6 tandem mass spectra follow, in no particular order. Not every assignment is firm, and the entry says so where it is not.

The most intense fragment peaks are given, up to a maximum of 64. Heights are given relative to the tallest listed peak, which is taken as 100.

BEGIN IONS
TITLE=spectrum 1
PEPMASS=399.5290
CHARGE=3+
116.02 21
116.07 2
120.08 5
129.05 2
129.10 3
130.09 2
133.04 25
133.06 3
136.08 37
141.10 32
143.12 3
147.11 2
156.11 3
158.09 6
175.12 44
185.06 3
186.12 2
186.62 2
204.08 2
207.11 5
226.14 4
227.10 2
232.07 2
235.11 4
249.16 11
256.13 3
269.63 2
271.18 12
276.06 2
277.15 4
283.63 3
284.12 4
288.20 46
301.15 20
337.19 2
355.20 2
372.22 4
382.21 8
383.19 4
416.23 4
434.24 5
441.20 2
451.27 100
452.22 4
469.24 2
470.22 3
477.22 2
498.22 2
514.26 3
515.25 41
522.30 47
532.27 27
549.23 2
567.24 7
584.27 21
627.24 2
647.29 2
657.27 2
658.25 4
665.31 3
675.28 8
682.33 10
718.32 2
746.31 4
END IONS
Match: [Carbamidomethyl]-KDVDC[Carbamidomethyl]AYLR (55%); alternatively K[Carbamidomethyl]DVDC[Carbamidomethyl]AYLR (30%)
Neutral mass: 1195.565 Da
Matched peaks (best match): 133.04 = imm(C(cam)), 136.08 = imm(Y), 158.09 = y1-NH3+, 175.12 = y1+, 186.12 = b1+, 204.08 = internal C[Carbamidomethyl]A-CO, 207.11 = internal AY-CO, 226.14 = y3++, 232.07 = internal C[Carbamidomethyl]A, 235.11 = internal AY, 249.16 = internal YL-CO, 271.18 = y2-NH3+, 276.06 = internal DC[Carbamidomethyl], 277.15 = internal YL, 284.12 = b2-NH3+, 288.20 = y2+, 301.15 = b2+, 372.22 = a3+, 382.21 = b3-H2O+, 383.19 = b3-NH3+, 434.24 = y3-NH3+, 451.27 = y3+, 498.22 = b4-NH3+, 515.25 = b4+, 522.30 = y4+, 657.27 = b5-H2O+, 658.25 = b5-NH3+, 665.31 = y5-NH3+, 675.28 = b5+, 682.33 = y5+, 718.32 = a6+, 746.31 = b6+

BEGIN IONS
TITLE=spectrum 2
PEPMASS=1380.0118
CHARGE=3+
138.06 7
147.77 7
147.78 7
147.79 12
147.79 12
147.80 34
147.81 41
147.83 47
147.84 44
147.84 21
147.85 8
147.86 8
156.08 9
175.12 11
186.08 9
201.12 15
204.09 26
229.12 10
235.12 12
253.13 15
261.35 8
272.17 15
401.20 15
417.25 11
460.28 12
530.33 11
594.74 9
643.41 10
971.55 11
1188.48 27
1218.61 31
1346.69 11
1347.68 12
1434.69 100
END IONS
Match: EVEQWFATQTEELNKQVVSSSEQLQSC[Carbamidomethyl]QAEIIELR at M+1 (60%)
Neutral mass: 4137.014 Da (M+1 peak)
Matched peaks: 175.12 = y1+, 201.12 = a2+, 229.12 = b2+, 417.25 = y3+, 530.33 = y4+, 643.41 = y5+, 971.55 = y8+, 1218.61 = y10+

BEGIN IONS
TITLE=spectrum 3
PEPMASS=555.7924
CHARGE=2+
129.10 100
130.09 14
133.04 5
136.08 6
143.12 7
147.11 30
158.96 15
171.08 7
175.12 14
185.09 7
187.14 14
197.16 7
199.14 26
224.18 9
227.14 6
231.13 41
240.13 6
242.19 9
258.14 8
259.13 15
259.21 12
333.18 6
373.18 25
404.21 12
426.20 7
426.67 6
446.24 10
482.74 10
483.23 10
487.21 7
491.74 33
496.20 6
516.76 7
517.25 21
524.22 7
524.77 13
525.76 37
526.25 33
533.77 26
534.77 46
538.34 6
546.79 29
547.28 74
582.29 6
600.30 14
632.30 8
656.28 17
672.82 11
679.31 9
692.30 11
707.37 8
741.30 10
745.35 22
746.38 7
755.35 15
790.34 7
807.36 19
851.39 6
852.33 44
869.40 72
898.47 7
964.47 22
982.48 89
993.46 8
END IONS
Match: KLNVTEQEK and a sodium ion in place of a proton (+21.982 Da), position not fixed by the fragments (90%)
Neutral mass: 1109.570 Da
Matched peaks: 129.10 = y1-H2O+, 130.09 = y1-NH3+, 147.11 = y1+, 224.18 = b2-H2O+, 242.19 = b2+, 258.14 = y2-H2O+, 259.13 = y2-NH3+, 404.21 = y3+, 426.20 = y7-H2O++, 482.74 = b8++, 483.23 = y8-NH3++, 491.74 = y8++, 538.34 = b5-H2O+, 546.79 = parent-H2O++, 547.28 = parent-NH3++, 656.28 = y5+, 707.37 = b6+, 755.35 = y6+, 851.39 = y7-H2O+, 869.40 = y7+, 964.47 = b8+, 982.48 = y8+

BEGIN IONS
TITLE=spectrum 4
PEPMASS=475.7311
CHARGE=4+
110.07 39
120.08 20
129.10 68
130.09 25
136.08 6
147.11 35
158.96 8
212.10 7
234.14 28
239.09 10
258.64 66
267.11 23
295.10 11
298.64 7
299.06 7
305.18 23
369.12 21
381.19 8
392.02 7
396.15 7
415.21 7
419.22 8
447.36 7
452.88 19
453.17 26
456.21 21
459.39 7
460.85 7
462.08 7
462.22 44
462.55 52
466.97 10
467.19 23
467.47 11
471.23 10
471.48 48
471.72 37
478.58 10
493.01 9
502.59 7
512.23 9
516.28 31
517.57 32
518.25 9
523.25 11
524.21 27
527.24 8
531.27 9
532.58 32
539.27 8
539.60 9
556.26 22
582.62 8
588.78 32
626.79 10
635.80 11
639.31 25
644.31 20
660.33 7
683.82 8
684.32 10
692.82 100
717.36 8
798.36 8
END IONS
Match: HEEAPGH[Carbamidomethyl]RPTTNPNASK (60%)
Neutral mass: 1898.895 Da
Matched peaks: 110.07 = imm(H), 129.10 = y1-H2O+, 130.09 = y1-NH3+, 147.11 = y1+, 212.10 = internal NP, 234.14 = y2+, 258.64 = y5++, 267.11 = b2+, 305.18 = y3+, 396.15 = b3+, 419.22 = y4+, 462.22 = b12+++, 462.55 = b12+++ M+1, 467.19 = b4+, 471.23 = parent-H2O++++, 471.48 = parent-NH3++++, 471.72 = parent-NH3++++ M+1, 478.58 = y13+++, 516.28 = y5+, 532.58 = b14+++, 556.26 = b15+++, 626.79 = b11-H2O++, 635.80 = b11++, 660.33 = y12-NH3++, 683.82 = b12-H2O++, 684.32 = b12-H2O++ M+1, 692.82 = b12++, 717.36 = y13++, 798.36 = b14++

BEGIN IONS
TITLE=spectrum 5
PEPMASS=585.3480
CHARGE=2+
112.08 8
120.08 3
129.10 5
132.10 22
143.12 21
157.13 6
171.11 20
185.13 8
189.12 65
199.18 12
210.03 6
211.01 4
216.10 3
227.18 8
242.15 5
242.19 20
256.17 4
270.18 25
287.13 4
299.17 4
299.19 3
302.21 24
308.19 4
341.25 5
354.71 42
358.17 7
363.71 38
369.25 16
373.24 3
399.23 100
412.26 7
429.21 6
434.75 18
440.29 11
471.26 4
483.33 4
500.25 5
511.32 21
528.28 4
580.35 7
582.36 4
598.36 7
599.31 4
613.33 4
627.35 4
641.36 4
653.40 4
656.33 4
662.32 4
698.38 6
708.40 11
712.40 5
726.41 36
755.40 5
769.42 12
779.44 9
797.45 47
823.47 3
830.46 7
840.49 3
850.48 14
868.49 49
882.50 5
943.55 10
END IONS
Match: [Formyl]-KLVAASQAALGL (55%); alternatively K[Formyl]LVAASQAALGL (10%)
Neutral mass: 1168.681 Da
Matched peaks (best match): 129.10 = a1+, 132.10 = y1+, 157.13 = internal AL-CO, 171.11 = y2-H2O+, 185.13 = internal AL, 189.12 = y2+, 216.10 = internal SQ, 242.15 = internal VAA, 242.19 = a2+, 256.17 = internal AAL, 270.18 = b2+, 287.13 = internal ASQ, 302.21 = y3+, 341.25 = a3+, 354.71 = b7-H2O++, 358.17 = internal AASQ, 363.71 = b7++, 369.25 = b3+, 373.24 = y4+, 399.23 = b8++, 434.75 = b9++, 440.29 = b4+, 483.33 = a5+, 511.32 = b5+, 580.35 = b6-H2O+, 598.36 = b6+, 641.36 = y7-H2O+, 708.40 = b7-H2O+, 712.40 = y8-H2O+, 726.41 = b7+, 779.44 = b8-H2O+, 797.45 = b8+, 840.49 = a9+, 850.48 = b9-H2O+, 868.49 = b9+, 882.50 = y10-H2O+

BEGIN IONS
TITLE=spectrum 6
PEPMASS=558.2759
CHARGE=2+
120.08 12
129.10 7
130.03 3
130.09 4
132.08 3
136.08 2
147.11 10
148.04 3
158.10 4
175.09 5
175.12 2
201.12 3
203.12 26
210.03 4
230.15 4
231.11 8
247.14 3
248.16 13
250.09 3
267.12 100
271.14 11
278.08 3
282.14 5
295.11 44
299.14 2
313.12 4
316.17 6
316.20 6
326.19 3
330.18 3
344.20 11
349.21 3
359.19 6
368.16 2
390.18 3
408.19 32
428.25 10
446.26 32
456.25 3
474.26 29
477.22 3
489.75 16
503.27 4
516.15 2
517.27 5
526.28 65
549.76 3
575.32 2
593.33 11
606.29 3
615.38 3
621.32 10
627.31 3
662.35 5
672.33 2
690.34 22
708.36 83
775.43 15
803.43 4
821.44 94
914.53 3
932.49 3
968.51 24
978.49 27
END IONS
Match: M[Oxidation]FLS[Formyl]FPTTK (60%); alternatively M[Oxidation]FLSFPT[Formyl]TK (25%)
Neutral mass: 1114.537 Da
Matched peaks (best match): 120.08 = imm(F), 129.10 = y1-H2O+, 130.09 = y1-NH3+, 147.11 = y1+, 230.15 = y2-H2O+, 231.11 = b2-CH4SO+, 248.16 = y2+, 267.12 = a2+, 295.11 = b2+, 344.20 = b3-CH4SO+, 349.21 = y3+, 390.18 = b3-H2O+, 408.19 = b3+, 428.25 = y4-H2O+, 446.26 = y4+, 526.28 = parent-CH4SO++, 549.76 = parent-NH3++, 575.32 = y5-H2O+, 593.33 = y5+, 606.29 = b5-CH4SO+, 690.34 = y6-H2O+, 708.36 = y6+, 803.43 = y7-H2O+, 821.44 = y7+, 968.51 = y8+

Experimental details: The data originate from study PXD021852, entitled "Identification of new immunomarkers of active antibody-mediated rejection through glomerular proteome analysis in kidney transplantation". Organism(s): Homo sapiens. Proteins were cut into peptides with trypsin. Acquired on Orbitrap Fusion Lumos.